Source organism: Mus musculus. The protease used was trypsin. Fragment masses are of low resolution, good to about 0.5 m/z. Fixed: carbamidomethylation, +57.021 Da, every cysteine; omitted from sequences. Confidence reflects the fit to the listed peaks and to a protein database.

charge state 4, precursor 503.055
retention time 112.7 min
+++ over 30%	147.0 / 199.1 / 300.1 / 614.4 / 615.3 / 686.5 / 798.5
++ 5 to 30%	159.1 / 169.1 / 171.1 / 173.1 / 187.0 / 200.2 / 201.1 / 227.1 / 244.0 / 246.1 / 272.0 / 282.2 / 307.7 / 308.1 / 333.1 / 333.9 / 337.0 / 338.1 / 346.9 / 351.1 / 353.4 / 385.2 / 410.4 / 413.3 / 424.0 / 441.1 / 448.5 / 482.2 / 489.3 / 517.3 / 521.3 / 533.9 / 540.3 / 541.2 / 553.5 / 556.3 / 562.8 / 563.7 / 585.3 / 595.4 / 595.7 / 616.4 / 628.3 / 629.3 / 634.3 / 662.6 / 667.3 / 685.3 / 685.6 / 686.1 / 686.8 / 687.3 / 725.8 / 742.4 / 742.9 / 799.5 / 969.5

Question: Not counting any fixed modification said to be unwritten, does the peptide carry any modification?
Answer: Modifications to report: none.

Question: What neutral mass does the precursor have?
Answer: A neutral mass of 2008.191 Da follows from (m/z − 1.00728) × 4.

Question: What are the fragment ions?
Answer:
ion	m/z
y1	147.0
a2	199.1
b2	227.1
y2	246.1
y6 2+	307.7
y3	333.1
a4	385.2
b4	413.3
y5	517.3
y6	614.4
y6 iso1	615.3
y7-H2O	667.3
y7	685.3
y14 2+	742.9
y8	798.5
y8 iso1	799.5

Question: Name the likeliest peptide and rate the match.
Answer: LLGELLKDNSKLAPALSVK (high, 99%)

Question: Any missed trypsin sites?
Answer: Yes, 2; the enzyme did not cut after K7 and K11.